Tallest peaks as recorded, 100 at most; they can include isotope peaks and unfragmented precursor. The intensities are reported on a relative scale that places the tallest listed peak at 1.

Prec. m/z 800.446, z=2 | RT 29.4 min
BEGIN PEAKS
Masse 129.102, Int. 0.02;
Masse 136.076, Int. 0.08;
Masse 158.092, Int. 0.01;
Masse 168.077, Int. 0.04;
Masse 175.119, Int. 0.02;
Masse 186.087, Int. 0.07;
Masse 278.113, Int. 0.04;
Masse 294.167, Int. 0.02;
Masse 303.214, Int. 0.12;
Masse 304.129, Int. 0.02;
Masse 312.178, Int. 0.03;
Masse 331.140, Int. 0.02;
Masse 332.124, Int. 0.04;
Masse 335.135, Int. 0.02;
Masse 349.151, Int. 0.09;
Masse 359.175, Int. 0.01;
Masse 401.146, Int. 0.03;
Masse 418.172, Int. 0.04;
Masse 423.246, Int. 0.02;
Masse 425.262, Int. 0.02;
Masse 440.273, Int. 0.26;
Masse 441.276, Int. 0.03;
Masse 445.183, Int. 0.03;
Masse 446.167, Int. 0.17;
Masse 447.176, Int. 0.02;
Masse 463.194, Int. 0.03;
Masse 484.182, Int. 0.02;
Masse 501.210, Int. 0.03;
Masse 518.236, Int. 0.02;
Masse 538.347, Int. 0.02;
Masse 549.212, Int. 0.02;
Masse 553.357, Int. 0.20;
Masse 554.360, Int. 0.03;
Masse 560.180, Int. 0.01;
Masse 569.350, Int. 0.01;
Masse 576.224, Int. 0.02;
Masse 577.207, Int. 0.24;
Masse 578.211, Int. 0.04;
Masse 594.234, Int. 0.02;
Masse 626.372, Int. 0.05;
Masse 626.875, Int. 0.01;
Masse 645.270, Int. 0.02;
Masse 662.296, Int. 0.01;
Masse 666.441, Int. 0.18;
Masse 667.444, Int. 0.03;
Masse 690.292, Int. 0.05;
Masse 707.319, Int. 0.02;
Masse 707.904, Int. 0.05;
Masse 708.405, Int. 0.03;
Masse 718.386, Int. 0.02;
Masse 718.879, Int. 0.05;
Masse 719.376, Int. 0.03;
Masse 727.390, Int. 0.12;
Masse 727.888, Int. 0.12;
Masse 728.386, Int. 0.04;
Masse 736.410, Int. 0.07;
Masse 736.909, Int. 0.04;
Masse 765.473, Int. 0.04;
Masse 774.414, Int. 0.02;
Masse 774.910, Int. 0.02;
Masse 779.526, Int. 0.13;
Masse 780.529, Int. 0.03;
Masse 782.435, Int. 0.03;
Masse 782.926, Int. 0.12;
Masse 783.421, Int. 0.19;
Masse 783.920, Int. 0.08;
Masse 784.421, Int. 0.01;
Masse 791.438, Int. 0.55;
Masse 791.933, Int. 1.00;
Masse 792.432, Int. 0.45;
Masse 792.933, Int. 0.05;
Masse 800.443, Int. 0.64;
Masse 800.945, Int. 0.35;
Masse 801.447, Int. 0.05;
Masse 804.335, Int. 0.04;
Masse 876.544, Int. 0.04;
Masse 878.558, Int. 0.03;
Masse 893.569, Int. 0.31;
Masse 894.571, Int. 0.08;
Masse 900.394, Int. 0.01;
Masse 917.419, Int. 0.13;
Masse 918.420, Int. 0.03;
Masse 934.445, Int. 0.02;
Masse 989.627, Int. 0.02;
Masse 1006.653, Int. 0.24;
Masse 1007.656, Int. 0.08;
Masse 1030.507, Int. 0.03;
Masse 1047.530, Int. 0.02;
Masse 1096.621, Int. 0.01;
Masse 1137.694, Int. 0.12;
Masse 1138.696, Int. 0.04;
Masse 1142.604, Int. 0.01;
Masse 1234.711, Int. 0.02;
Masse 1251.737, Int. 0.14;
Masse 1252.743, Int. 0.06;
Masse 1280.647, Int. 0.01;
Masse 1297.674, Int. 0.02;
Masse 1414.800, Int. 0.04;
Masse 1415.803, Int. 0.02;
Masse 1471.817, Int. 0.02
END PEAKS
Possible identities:
#1 QGYNMLNLLIHRK	99%
PTMs: none
Calculated monoisotopic mass: 1598.8715 Da
Measured neutral mass: 1598.877 Da
Peak identities: 303.214 is y2, 440.273 is y3, 553.357 is y4, 666.441 is y5, 779.526 is y6, 893.569 is y7, 1006.653 is y8, 1137.694 is y9, 569.350 is y9^2, 1251.737 is y10, 626.372 is y10^2, 1414.800 is y11, 707.904 is y11^2, 1471.817 is y12, 736.410 is y12^2, 186.087 is b2, 349.151 is b3, 463.194 is b4, 594.234 is b5, 707.319 is b6, 934.445 is b8, 1047.530 is b9, 1297.674 is b11, 727.390 is b12^2, 129.102 is y1-H2O, 423.246 is y3-NH3, 876.544 is y7-NH3, 989.627 is y8-NH3, 1234.711 is y10-NH3, 168.077 is b2-H2O, 331.140 is b3-H2O, 332.124 is b3-NH3, 445.183 is b4-H2O, 446.167 is b4-NH3, 576.224 is b5-H2O, 577.207 is b5-NH3, 690.292 is b6-NH3, 804.335 is b7-NH3, 917.419 is b8-NH3, 1030.507 is b9-NH3, 1142.604 is b10-H2O, 1280.647 is b11-NH3, 718.386 is b12-H2O^2, 718.879 is b12-NH3^2, 158.092 is a2, 791.438 is parent-H2O^2, 791.933 is parent-NH3^2, 800.443 is parent^2, 278.113 is int. YN, 294.167 is int. HR, 335.135 is int. GYN, 359.175 is int. NML, 136.076 is imm Y, 441.276 is y3 iso1, 554.360 is y4 iso1, 578.211 is b5-NH3 iso1, 626.875 is y10^2 iso1, 667.444 is y5 iso1, 708.405 is y11^2 iso1, 719.376 is b12-NH3^2 iso1, 727.888 is b12^2 iso1, 728.386 is b12^2 iso2, 736.909 is y12^2 iso1, 780.529 is y6 iso1, 792.432 is parent-NH3^2 iso1, 792.933 is parent-NH3^2 iso2, 800.945 is parent^2 iso1, 801.447 is parent^2 iso2, 894.571 is y7 iso1, 918.420 is b8-NH3 iso1, 1007.656 is y8 iso1, 1138.696 is y9 iso1, 1252.743 is y10 iso1, 1415.803 is y11 iso1

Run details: Origin (species): Homo sapiens. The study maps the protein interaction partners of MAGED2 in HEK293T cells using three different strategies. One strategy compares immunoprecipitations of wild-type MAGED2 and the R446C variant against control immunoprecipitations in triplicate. Sample conditions: strain: HEK293T; material: cells; treatment: control immunoprecipitation. Proteolytic enzyme: trypsin. Spectra were acquired by HCD fragmentation.